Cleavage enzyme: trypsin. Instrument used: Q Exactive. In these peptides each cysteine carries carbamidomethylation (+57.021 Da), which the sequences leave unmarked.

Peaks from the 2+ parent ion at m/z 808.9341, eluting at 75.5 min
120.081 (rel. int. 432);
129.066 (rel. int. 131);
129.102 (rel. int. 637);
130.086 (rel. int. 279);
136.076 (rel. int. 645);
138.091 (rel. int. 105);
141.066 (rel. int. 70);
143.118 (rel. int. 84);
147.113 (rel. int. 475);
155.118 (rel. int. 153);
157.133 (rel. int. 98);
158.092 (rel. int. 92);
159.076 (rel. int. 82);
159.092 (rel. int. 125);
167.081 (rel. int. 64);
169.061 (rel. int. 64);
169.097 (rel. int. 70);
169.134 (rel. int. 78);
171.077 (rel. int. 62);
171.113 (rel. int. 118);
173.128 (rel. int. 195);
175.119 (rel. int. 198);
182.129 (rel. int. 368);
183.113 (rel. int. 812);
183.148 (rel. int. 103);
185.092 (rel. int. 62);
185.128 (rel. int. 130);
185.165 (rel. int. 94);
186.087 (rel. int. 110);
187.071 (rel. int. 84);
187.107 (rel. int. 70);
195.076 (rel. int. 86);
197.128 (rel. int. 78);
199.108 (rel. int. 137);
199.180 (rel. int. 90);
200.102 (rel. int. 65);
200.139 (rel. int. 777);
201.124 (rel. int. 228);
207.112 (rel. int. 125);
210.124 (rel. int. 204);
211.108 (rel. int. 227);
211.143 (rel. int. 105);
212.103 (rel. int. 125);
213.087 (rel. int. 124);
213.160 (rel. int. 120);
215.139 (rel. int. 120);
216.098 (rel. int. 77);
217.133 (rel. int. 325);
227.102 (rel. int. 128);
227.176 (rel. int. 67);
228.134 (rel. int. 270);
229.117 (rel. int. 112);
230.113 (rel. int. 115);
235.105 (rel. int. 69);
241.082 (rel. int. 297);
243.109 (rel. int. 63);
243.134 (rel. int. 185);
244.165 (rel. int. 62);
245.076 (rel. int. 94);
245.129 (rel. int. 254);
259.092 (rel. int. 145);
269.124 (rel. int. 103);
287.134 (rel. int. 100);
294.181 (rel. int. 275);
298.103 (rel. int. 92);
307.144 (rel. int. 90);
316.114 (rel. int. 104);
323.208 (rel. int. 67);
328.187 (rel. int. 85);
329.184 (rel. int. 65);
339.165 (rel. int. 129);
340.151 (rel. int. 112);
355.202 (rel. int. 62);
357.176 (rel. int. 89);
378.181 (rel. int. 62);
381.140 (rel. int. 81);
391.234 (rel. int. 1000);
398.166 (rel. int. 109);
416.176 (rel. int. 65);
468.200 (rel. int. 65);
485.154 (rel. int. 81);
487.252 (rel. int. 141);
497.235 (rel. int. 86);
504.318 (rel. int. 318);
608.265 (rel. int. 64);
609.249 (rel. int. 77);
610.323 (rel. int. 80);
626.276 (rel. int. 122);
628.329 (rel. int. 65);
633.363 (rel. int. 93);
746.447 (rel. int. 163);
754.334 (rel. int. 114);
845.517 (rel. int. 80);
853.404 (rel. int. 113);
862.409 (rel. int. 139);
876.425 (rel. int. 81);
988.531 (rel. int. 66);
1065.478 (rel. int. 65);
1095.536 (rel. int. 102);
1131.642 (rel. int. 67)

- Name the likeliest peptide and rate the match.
  - QVEEGTQVLELPFK [0.99]

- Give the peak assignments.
  147.113 is y1, 294.181 is y2, 391.234 is y3, 504.318 is y4, 633.363 is y5, 746.447 is y6, 845.517 is y7, 1131.642 is y10, 228.134 is b2, 357.176 is b3, 129.102 is y1-H2O, 130.086 is y1-NH3, 210.124 is b2-H2O, 211.108 is b2-NH3, 339.165 is b3-H2O, 340.151 is b3-NH3, 626.276 is b6-H2O, 754.334 is b7-H2O, 853.404 is b8-H2O, 1095.536 is b10-H2O, 200.139 is a2, 329.184 is a3, 269.124 is int. GTQ-H2O, 287.134 is int. GTQ, 298.103 is int. EEG-H2O, 316.114 is int. EEG, 416.176 is int. EGTQ, 487.252 is int. ELPF, 120.081 is immonium F

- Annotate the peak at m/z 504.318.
  What appears at m/z 504.318 is y4, namely the last 4 residues (LPFK), charge 1+.

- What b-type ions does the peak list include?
  b2 and b3.

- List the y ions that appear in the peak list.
  y1, y2, y3, y4, y5, y6, y7 and y10.

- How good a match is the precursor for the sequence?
  Taking 808.9301 as the calculated m/z, the error equals +4.9 ppm.